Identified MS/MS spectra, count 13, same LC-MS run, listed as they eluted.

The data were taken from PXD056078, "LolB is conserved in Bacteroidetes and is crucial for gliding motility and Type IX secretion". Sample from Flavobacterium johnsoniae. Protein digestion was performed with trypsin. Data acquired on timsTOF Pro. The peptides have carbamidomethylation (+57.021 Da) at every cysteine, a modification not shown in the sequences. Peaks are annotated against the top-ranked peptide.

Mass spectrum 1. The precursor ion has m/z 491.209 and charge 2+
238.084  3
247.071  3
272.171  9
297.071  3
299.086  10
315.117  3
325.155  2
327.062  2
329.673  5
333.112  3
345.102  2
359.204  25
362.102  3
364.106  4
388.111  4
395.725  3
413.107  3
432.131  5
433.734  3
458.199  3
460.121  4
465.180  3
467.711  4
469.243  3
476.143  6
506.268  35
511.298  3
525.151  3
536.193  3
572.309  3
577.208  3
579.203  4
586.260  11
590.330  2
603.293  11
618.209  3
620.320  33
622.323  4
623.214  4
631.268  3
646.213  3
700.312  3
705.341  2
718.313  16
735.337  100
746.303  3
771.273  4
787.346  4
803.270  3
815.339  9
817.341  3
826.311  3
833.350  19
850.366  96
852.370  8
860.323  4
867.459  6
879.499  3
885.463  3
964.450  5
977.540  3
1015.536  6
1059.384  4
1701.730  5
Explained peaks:
735.337 → y6
850.366 → y7
506.268 → y4
620.320 → y5
359.204 → y3
833.350 → y7-NH3
718.313 → y6-NH3
603.293 → y5-NH3
272.171 → y2
476.143 → b4
623.214 → b5
247.071 → b2
362.102 → b3
345.102 → int. DDN
Best hit: MDDNFSPR [high]
Calculated monoisotopic mass: 980.4022 Da
Order not fixed by the main ion series: P7-R8

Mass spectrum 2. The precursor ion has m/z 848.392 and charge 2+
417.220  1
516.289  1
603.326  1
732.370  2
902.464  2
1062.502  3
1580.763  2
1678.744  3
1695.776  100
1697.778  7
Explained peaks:
1695.776 → precursor
1062.502 → y10
732.370 → y7
1580.763 → y14
902.464 → y9
603.326 → y6
516.289 → y5
417.220 → y4
Best hit: DKNFECGIESVGNAR [fairly high]
Calculated monoisotopic mass: 1694.7682 Da
Protein's organism: Flavobacterium johnsoniae
Order not fixed by the main ion series: K2-E5, G7-I8, G12-R15

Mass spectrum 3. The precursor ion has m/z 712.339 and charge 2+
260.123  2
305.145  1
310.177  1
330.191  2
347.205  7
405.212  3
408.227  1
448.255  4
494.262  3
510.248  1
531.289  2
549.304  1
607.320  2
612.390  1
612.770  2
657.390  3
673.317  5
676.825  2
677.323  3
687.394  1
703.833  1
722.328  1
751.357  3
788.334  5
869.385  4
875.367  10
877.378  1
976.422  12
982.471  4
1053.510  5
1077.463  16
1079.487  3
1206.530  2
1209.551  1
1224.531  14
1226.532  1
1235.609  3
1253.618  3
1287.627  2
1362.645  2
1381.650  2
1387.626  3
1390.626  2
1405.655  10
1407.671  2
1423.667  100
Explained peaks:
1423.667 → precursor
1077.463 → y9
1224.531 → y10
976.422 → y8
875.367 → y7
347.205 → b3
673.317 → y5
788.334 → y6
448.255 → b4
751.357 → b7
676.825 → y11(2+)
612.770 → y10(2+)
531.289 → b5-H2O
1206.530 → y10-H2O
510.248 → y4
703.833 → precursor-NH3(2+)
549.304 → b5
Best hit: AKFTTSDYGMFR [high]
Calculated monoisotopic mass: 1422.6602 Da
Order not fixed by the main ion series: G9-R12

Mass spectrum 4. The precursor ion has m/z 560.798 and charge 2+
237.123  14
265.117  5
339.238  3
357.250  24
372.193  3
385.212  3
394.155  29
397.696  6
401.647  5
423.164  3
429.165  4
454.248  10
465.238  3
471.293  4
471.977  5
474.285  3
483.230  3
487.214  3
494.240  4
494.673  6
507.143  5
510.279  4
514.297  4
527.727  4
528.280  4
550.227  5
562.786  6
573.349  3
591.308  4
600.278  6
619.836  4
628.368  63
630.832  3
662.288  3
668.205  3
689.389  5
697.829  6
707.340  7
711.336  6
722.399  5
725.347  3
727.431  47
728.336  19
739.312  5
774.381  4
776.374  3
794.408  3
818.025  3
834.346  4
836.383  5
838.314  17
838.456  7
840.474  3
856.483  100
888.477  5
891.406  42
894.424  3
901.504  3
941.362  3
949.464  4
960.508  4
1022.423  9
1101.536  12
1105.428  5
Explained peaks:
856.483 → y8
628.368 → y6
727.431 → y7
394.155 → b3
357.250 → y3
237.123 → a2
838.456 → y8-H2O
265.117 → b2
510.279 → y9(2+)
339.238 → y3-H2O
Best hit: TYEVGVDPIK [high]
Calculated monoisotopic mass: 1119.5812 Da
Protein's organism: Flavobacterium johnsoniae
Order not fixed by the main ion series: G5-D7, P8-K10

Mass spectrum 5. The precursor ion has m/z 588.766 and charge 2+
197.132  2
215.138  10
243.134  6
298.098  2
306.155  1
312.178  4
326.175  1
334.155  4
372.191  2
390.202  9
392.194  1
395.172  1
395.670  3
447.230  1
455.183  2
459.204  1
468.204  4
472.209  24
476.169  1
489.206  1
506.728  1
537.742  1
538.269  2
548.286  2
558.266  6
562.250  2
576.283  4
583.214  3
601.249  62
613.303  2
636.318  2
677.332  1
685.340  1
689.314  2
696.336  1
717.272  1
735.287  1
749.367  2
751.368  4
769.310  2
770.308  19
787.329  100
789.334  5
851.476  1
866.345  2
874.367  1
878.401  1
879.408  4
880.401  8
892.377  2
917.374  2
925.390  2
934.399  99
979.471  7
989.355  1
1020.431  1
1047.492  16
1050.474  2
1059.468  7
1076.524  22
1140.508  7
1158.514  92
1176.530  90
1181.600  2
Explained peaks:
787.329 → y5
934.399 → y6
1176.530 → precursor
601.249 → y4
472.209 → y3
770.308 → y5-NH3
1047.492 → y7
215.138 → a2
390.202 → b3
558.266 → b4-H2O
243.134 → b2
334.155 → int. FW
312.178 → y2
576.283 → b4
455.183 → y3-NH3
298.098 → int. CH
372.191 → b3-H2O
917.374 → y6-NH3
548.286 → a4
Best hit: ELFWECHR [high]
Calculated monoisotopic mass: 1175.5182 Da
Protein's organism: Flavobacterium johnsoniae
Order not fixed by the main ion series: H7-R8

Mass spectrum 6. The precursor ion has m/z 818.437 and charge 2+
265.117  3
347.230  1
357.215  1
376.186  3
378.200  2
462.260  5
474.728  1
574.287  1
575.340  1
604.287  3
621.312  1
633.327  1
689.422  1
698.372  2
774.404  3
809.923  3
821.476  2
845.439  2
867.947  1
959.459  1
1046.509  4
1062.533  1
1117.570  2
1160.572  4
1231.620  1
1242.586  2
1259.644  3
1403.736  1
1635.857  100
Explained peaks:
1635.857 → precursor
462.260 → y4
809.923 → precursor-NH3(2+)
1117.570 → y10
474.728 → b8(2+)
1231.620 → y11
347.230 → y3
575.340 → y5
Best hit: KLYNGDQELIDISK [fairly high]
Calculated monoisotopic mass: 1634.8516 Da
Order not fixed by the main ion series: K1-Y3, G5-E8, I12-K14
Probably mixed in: TYIVNSNAGIDIDNK, 2+, precursor 818.91. Ions: b2 265.117, y3 376.186, y7 774.404, y8 845.439, y10 1046.509

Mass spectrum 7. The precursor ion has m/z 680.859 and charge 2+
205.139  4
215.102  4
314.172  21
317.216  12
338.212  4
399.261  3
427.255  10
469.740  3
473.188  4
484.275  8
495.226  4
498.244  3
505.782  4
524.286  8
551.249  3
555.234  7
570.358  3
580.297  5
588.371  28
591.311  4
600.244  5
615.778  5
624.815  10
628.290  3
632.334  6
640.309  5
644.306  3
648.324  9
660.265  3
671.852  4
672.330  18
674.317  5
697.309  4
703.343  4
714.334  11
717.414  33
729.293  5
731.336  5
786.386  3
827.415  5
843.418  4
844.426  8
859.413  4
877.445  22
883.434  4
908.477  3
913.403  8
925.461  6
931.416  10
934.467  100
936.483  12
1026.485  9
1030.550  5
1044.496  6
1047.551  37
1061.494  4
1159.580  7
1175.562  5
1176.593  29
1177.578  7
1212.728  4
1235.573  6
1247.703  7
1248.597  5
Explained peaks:
934.467 → y9
1047.551 → y10
717.414 → y7
1176.593 → y11
588.371 → y6
877.445 → y8
314.172 → b3
317.216 → y3
427.255 → b4
931.416 → b9
1026.485 → b10-H2O
484.275 → b5
913.403 → b9-H2O
1044.496 → b10
671.852 → precursor-H2O(2+)
399.261 → a4
570.358 → y6-H2O
644.306 → b6
Best hit: LAELGCEGTIIGK [high]
Calculated monoisotopic mass: 1359.7068 Da
Protein's organism: Flavobacterium johnsoniae
Order not fixed by the main ion series: L1-A2, G8-T9, I11-K13

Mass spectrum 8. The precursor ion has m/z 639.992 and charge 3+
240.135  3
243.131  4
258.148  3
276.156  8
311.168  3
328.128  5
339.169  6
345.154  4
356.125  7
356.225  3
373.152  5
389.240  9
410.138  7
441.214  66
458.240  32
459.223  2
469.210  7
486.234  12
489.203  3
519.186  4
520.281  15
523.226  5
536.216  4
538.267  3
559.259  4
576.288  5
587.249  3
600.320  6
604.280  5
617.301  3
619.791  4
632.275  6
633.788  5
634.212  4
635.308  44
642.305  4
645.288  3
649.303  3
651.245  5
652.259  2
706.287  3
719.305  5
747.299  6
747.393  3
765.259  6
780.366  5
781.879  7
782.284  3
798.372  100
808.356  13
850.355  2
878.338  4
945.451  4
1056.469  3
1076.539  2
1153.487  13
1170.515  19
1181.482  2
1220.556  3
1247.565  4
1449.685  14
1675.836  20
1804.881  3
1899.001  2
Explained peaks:
1675.836 → y15
1449.685 → y13
486.234 → y4-NH3
781.879 → y14(2+)
600.320 → y5
243.131 → b2
1804.881 → y16
747.393 → y6
356.225 → b3
Best hit: LEILGDSDAEKFPMQPK [fairly high]
Calculated monoisotopic mass: 1916.9554 Da
Protein's organism: Flavobacterium johnsoniae
Order not fixed by the main ion series: G5-K11, P13-K17

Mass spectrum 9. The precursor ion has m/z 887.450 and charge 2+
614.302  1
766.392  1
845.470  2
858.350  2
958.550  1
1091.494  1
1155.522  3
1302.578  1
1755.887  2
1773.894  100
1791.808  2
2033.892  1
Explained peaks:
1773.894 → precursor
845.470 → y7
614.302 → b5
766.392 → y13(2+)
958.550 → y8
Best hit: EINWASDIPNKFPSR [fairly high]
Calculated monoisotopic mass: 1772.8846 Da
Protein's organism: Flavobacterium johnsoniae
Order not fixed by the main ion series: E1-I2, N3-A5, S6-D7, P9-R15
Probably mixed in: LGGSYFNQTASTEFPTVGGHDAMDR, 3+, precursor 886.73. Ions: y8 858.350, y11 1155.522, y17 1791.808, y19 2033.892

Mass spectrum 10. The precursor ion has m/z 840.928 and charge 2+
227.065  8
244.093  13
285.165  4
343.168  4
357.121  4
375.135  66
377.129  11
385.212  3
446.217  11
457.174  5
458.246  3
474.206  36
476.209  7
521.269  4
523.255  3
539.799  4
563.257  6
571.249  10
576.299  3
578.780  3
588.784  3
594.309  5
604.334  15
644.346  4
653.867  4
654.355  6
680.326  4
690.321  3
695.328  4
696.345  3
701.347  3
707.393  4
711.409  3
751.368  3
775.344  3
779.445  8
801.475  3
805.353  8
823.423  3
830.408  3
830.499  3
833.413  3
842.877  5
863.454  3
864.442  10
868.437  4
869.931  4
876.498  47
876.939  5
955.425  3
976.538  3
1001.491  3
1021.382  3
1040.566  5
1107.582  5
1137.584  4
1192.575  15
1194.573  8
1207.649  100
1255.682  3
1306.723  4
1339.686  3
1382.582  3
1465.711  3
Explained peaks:
1207.649 → y10
375.135 → b3
876.498 → y7
474.206 → b4
604.334 → y10(2+)
244.093 → b2
571.249 → b5
805.353 → b7
227.065 → b2-NH3
779.445 → y6
457.174 → b4-NH3
1306.723 → y11
653.867 → y11(2+)
357.121 → b3-H2O
Best hit: DQMVPAYPSYIQLR [fairly high]
Calculated monoisotopic mass: 1679.8341 Da
Protein's organism: Flavobacterium johnsoniae
Order not fixed by the main ion series: D1-Q2, A6-Y7, S9-R14

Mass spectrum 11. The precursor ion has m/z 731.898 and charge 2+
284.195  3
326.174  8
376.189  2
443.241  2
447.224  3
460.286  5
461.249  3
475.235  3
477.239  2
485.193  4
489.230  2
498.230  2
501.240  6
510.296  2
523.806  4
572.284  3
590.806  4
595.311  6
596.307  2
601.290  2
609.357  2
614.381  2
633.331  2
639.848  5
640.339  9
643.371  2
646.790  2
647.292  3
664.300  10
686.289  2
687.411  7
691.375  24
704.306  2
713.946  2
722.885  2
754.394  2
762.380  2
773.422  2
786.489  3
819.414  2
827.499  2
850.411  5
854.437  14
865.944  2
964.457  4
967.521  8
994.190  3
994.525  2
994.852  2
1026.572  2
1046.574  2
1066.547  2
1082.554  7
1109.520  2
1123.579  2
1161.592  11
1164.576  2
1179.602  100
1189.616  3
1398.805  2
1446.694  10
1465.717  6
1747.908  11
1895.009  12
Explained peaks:
1179.602 → y10
691.375 → y6
854.437 → y7
1161.592 → y10-H2O
326.174 → int. PDL
967.521 → y8
1082.554 → y9
639.848 → y11(2+)
284.195 → b3
477.239 → y4
376.189 → y3
722.885 → precursor-H2O(2+)
609.357 → b6
Best hit: LAVPDLYTLTNSR [high]
Calculated monoisotopic mass: 1461.7827 Da
Order not fixed by the main ion series: L1-A2, T8-L9, N11-R13
Probably mixed in: DALFIEDKESPYVNLVVSR, 3+, precursor 732.05. Ions: b4 447.224, y4 460.286, y6 687.411, y7 786.489

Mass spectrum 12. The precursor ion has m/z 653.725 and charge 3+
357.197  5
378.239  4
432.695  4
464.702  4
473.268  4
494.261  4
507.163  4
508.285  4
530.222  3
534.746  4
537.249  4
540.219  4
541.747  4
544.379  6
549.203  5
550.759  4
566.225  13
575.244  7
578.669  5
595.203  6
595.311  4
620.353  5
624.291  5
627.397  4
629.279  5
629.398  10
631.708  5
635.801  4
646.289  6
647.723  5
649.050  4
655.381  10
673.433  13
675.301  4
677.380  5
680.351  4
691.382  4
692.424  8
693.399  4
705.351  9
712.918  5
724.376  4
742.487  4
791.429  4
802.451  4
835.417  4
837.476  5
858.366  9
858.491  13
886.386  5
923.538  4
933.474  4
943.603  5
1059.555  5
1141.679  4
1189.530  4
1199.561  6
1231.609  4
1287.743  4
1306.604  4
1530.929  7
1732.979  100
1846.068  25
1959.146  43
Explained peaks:
1732.979 → y15
1959.146 → precursor
1846.068 → y16
673.433 → y6
858.491 → y15-NH3(2+)
692.424 → y12(2+)
1530.929 → y13
544.379 → y5
647.723 → precursor-H2O(3+)
923.538 → y16(2+)
Best hit: LLSDFNKLELIELVGKK [fairly high]
Calculated monoisotopic mass: 1958.1452 Da
Order not fixed by the main ion series: S3-D4, N6-I11, L13-K17

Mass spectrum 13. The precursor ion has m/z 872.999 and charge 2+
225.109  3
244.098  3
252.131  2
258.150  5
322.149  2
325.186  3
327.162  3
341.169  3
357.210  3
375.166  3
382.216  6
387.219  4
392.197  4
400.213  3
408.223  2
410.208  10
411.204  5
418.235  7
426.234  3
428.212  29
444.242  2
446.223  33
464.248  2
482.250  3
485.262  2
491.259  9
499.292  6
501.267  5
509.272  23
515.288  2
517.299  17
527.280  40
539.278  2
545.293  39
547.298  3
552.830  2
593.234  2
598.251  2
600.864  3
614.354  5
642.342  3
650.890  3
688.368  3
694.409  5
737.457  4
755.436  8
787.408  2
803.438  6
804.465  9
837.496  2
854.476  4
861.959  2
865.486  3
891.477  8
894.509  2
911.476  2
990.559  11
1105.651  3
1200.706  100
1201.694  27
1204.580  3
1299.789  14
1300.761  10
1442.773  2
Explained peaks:
1200.706 → y12
527.280 → b6-H2O
545.293 → b6
446.223 → b5
428.212 → b5-H2O
517.299 → a6
1299.789 → y13
990.559 → y10
804.465 → y8
755.436 → b8
891.477 → y9
614.354 → a7
642.342 → b7
600.864 → y12(2+)
1442.773 → b15
Best hit: GTTSVVPIVSPISGFVGK [fairly high]
Calculated monoisotopic mass: 1743.9771 Da
Protein's organism: Flavobacterium johnsoniae
Order not fixed by the main ion series: G1-V5, P11-F15, V16-K18